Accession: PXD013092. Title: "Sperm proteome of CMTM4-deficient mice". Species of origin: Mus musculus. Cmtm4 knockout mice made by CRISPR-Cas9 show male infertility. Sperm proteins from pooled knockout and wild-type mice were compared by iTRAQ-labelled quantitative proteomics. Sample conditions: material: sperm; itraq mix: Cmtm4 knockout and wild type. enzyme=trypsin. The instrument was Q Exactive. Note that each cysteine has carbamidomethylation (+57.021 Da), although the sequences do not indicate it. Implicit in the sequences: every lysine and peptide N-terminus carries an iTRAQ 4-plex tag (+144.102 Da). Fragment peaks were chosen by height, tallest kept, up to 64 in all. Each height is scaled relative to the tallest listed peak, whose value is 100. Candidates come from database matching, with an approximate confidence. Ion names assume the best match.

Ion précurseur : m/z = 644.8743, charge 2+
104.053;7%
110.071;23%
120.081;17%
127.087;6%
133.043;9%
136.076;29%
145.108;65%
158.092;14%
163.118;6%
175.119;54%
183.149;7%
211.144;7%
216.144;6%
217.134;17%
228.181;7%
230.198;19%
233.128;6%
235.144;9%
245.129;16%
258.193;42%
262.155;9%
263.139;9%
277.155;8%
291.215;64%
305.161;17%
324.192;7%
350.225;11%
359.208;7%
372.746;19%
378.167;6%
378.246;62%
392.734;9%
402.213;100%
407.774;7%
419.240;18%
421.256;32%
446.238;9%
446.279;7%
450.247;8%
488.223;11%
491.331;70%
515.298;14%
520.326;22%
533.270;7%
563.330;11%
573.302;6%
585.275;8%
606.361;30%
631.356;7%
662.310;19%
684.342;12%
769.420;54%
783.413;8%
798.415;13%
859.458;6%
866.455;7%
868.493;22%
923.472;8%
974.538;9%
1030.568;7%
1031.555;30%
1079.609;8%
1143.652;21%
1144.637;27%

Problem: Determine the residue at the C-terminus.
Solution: Lysine, symbol K.

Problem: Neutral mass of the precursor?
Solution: Mass (neutral) 1287.734 Da, computed as (m/z − 1.00728) × 2.

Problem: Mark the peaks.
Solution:
immonium Y: 136.076
cleaved tag: 145.108
a(1): 230.198
internal YV-CO: 235.144
b(1): 258.193
internal YV: 263.139
y(1): 291.215
internal VYD: 378.167
y(2): 378.246
b(2): 421.256
y(3): 491.331
b(3): 520.326
y(4): 606.361
y(5): 769.420
b(5): 798.415
y(6): 868.493
y(7): 1031.555

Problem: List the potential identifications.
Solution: LYVYDLSK - 99%

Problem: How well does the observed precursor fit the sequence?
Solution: m/z (calc) = 644.8732; error = +1.7 ppm.

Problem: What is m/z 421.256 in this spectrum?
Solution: The peak at m/z 421.256 is the ion b(2), which here means the first 2 residues (LY), charge 1+.

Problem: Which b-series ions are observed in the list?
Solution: b1, b2, b3 and b5.

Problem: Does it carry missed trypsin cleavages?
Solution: The peptide contains none.